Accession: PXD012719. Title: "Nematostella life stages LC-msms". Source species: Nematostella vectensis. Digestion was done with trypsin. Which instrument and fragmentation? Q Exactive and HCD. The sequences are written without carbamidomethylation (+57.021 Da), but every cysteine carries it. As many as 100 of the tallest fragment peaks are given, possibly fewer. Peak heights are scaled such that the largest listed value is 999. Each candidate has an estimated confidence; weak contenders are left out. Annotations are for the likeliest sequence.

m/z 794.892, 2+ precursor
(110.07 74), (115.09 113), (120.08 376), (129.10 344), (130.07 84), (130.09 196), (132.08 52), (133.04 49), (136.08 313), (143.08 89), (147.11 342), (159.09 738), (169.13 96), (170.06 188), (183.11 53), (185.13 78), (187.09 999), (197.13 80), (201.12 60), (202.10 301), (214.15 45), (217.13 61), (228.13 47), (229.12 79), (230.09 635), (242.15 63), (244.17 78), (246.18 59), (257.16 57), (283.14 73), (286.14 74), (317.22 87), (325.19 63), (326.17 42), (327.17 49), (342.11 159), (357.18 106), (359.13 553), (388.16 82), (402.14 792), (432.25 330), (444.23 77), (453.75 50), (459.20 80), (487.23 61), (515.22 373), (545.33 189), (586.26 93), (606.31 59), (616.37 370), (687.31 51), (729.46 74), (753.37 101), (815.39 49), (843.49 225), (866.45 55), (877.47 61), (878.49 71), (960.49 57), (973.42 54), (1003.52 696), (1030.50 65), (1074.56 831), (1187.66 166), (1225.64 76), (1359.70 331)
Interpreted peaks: y1 at 147.11 | y2 at 246.18 | y3 at 317.22 | y4 at 432.25 | y5 at 545.33 | y6 at 616.37 | y7 at 729.46 | y8 at 843.49 | y9 at 1003.52 | y10 at 1074.56 | y11 at 1187.66 | y13 at 1359.70 | b1 at 230.09 | b3 at 402.14 | b4 at 515.22 | b5 at 586.26 | b8 at 973.42 | y1-H2O at 129.10 | y1-NH3 at 130.09 | a1 at 202.10 | a4 at 487.23 | int. LA at 185.13 | int. DL-CO at 201.12 | int. NI at 228.13 | int. DL at 229.12 | int. GDL at 286.14 | int. GDLA at 357.18 | int. CNI at 388.16 | int. LACN at 459.20 | C(cam) immonium at 133.04 | W immonium at 159.09
Potential peptides:
#1 (carb)-WGDLACNIALDAVK - 90%
Modified residues: carbamylation on the N-terminus
Elemental formula: C69H109N19O22S
Share of listed intensity explained: 64%
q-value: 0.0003
Order not shown by the fragments: G2-D3